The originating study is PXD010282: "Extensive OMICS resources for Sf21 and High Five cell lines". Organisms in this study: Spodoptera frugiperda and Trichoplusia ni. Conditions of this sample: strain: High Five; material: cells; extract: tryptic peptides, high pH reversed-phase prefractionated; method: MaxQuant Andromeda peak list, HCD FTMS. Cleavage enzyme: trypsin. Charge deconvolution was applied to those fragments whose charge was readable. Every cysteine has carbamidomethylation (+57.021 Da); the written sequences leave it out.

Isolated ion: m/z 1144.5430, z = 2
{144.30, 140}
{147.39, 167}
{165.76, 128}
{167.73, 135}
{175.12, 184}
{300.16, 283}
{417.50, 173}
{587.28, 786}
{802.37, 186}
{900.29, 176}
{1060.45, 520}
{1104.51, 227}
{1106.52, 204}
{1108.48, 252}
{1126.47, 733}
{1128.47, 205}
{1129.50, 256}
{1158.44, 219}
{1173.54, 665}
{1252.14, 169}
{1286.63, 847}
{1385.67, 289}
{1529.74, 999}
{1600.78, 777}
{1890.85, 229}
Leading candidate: IEGVCEAGSVLLEENTPEADR (0.99)
Modifications: only the fixed ones; Molecular formula: C94H154N26O38S; Monoisotopic mass: 2287.0638 Da; Explained intensity: 62%; Bonds covered: 10 of 20; Observed mass: 2287.071 Da; Stretches of unproven order: I1-G3, V4-A7, G8-S9, P17-D20
Peaks accounted for:
{144.30, 140} = unknown
{147.39, 167} = unknown
{165.76, 128} = unknown
{167.73, 135} = unknown
{175.12, 184} = y1
{300.16, 283} = b3
{417.50, 173} = unknown
{587.28, 786} = y5
{802.37, 186} = y7
{900.29, 176} = unknown
{1060.45, 520} = y9
{1104.51, 227} = unknown
{1106.52, 204} = unknown
{1108.48, 252} = unknown
{1126.47, 733} = unknown
{1128.47, 205} = unknown
{1129.50, 256} = unknown
{1158.44, 219} = unknown
{1173.54, 665} = y10
{1252.14, 169} = unknown
{1286.63, 847} = y11
{1385.67, 289} = y12
{1529.74, 999} = y14
{1600.78, 777} = b15
{1890.85, 229} = unknown